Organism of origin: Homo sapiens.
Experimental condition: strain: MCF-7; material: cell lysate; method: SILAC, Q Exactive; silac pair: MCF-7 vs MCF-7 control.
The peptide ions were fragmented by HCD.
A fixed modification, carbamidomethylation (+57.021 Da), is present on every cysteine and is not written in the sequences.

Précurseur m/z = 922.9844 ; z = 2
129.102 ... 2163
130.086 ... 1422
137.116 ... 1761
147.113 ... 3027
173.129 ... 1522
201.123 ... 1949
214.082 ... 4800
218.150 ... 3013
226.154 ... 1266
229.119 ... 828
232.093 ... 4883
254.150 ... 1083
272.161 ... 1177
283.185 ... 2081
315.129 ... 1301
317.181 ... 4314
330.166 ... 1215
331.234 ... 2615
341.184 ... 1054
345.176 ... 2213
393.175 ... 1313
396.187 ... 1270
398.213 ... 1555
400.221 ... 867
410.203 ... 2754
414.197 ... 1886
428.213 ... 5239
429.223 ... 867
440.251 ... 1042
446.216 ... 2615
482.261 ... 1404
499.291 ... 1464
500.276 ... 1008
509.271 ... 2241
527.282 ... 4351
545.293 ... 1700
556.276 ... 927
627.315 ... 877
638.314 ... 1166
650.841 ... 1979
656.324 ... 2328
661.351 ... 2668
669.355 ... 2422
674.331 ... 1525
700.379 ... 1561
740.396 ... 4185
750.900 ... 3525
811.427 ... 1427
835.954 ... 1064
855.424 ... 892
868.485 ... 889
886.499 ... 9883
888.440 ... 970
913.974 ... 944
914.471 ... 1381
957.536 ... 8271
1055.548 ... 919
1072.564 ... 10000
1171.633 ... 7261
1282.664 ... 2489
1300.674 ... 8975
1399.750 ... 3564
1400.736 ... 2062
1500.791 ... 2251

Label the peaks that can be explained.
147.11 [y1] | 218.15 [y2] | 331.23 [y3] | 661.35 [y6] | 886.50 [y8] | 957.54 [y9] | 1072.56 [y10] | 1171.63 [y11] | 1300.67 [y12] | 650.84 [y12^2+] | 1399.75 [y13] | 700.38 [y13^2+] | 1500.79 [y14] | 750.90 [y14^2+] | 835.95 [y16^2+] | 232.09 [b3] | 345.18 [b4] | 545.29 [b6] | 674.33 [b7] | 129.10 [y1-H2O] | 130.09 [y1-NH3] | 201.12 [y2-NH3] | 868.49 [y8-H2O] | 1282.66 [y12-H2O] | 214.08 [b3-H2O] | 428.21 [b5-H2O] | 527.28 [b6-H2O] | 656.32 [b7-H2O] | 317.18 [a4] | 913.97 [prec-H2O^2+] | 914.47 [prec-NH3^2+] | 226.15 [int PK] | 229.12 [int VE] | 254.15 [int GLT-H2O] | 272.16 [int GLT] | 330.17 [int TVE] | 556.28 [int PKSQD] | 669.36 [int PKSQDL]

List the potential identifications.
SSGLTVEVDAPKSQDLAK [confident]

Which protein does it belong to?
Keratin, type I cytoskeletal 18 (KRT18, P05783), residues 230 to 247.

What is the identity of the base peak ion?
m/z 1072.564 is labelled y10, which refers to the last 10 residues (DAPKSQDLAK), charge 1+.

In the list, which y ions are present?
y1, y2, y3, y6, y8, y9, y10, y11, y12, y13, y14 and y16.

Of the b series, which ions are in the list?
b3, b4, b6 and b7.